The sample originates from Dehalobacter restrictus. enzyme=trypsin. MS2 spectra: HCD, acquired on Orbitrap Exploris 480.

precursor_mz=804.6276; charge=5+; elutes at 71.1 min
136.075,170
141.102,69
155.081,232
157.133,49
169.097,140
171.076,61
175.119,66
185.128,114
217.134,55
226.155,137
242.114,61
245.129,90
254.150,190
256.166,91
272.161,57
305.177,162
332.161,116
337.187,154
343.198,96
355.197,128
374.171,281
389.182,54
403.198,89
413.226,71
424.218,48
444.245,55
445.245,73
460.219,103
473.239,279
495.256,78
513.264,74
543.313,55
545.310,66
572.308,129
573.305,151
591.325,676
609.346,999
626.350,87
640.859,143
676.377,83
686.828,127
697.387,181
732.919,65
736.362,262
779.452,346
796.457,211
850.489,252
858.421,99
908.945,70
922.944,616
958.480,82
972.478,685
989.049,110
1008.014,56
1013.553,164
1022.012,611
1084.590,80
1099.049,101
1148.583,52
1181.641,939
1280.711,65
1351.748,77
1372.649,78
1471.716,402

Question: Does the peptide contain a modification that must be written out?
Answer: The answer is no.

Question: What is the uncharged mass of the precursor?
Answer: (m/z − 1.00728) × 5 = 4018.102 Da.

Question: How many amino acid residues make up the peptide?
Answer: It contains 38 residues.

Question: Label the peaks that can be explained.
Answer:
imm. Y	136.075
int(PA-CO)	141.102
int(PG)	155.081
int(AI-CO)	157.133
int(PA)	169.097
y1	175.119
int(AI)	185.128
int(PF-CO)	217.134
int(PF)	245.129
int(VPG)	254.150
int(AIA)	256.166
int(SAI)	272.161
y5^2	305.177
int(PAY)	332.161
int(SAIA)	343.198
int(PGVT)	355.197
int(PFE)	374.171
int(PAYA)	403.198
y3	413.226
int(PAYAG)	460.219
int(VPFE)	473.239
int(PGVTSA)	513.264
int(PFEVV)	572.308
int(PAYAGI)	573.305
y11^2	591.325
y5	609.346
y12^2	640.859
y13^2	676.377
b12^2	686.828
y14^2	732.919
b13^2	736.362
y7	779.452
y8	850.489
b15^2	858.421
b16^2	922.944
b17^2	972.478
y20^2	989.049
y9	1013.553
b18^2	1022.012
y10	1084.590
b20^2	1099.049
b21^2	1148.583
y11	1181.641
y12	1280.711
y13	1351.748
b12	1372.649
b13	1471.716

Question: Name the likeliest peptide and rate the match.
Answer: GGEELELLHEHQVPFEVVPGVTSAIAVPAYAGIPVTHR [0.99]

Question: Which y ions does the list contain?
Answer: y1, y3, y5, y7, y8, y9, y10, y11, y12, y13, y14 and y20.

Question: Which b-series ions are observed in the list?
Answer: b12, b13, b15, b16, b17, b18, b20 and b21.

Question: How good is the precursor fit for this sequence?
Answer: Compared with the calculated m/z (804.6263), the error amounts to +1.6 ppm.